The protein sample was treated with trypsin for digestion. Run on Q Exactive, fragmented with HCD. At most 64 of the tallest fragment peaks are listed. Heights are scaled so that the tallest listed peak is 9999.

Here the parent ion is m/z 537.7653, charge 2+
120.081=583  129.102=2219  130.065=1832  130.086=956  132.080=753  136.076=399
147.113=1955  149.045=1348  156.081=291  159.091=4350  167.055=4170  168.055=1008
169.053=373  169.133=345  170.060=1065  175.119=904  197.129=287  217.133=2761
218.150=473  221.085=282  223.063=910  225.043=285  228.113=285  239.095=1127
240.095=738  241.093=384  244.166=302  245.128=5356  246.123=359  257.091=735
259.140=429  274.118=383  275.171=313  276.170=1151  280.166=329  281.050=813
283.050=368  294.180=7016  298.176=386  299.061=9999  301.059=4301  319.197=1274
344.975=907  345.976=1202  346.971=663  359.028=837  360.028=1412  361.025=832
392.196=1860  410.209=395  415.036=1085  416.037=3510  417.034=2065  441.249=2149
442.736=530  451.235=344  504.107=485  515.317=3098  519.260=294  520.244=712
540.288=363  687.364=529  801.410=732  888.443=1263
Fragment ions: 147.113 -> y1 +K | 218.150 -> y2 +A | 319.197 -> y3 +T | 515.317 -> y5 +PV | 687.364 -> y7 +GD | 801.410 -> y8 +N | 888.443 -> y9 +S | 274.118 -> b2 +WS | 129.102 -> y1-H2O | 130.086 -> y1-NH3 | 246.123 -> a2 | 159.091 -> Imm-W
ID: WSNGDPVTAK (secure, 99%)
PTMs: none; Chemical formula: C47H71N13O16; Monoisotopic mass: 1073.5142 Da; Explained intensity: 20%; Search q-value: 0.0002; Precursor neutral mass: 1073.516 Da